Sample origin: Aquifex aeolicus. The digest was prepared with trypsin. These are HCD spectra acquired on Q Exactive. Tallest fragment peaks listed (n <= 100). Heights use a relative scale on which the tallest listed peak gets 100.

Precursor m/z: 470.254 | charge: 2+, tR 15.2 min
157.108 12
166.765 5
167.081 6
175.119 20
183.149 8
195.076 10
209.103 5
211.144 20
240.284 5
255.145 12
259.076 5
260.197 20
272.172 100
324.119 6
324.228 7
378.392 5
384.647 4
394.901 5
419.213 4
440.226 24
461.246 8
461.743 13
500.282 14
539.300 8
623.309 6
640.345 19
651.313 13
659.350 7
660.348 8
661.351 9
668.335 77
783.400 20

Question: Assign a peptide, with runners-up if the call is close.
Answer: RPADVEPR
Match probability: 0.99

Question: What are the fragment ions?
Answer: 157.108 -> y1-H2O; 175.119 -> y1; 255.145 -> y2-NH3; 272.172 -> y2; 440.226 -> b4; 461.246 -> prec-H2O++; 461.743 -> prec-NH3++; 500.282 -> y4; 640.345 -> a6; 651.313 -> b6-NH3; 668.335 -> b6; 783.400 -> y7

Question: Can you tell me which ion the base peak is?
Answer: The peak at m/z 272.172 is y2: the last 2 residues (PR), charge 1+.

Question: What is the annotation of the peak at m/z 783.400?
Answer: The identity of the m/z 783.400 peak is y7: the last 7 residues (PADVEPR), charge 1+.

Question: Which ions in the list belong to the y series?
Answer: y1, y2, y4 and y7.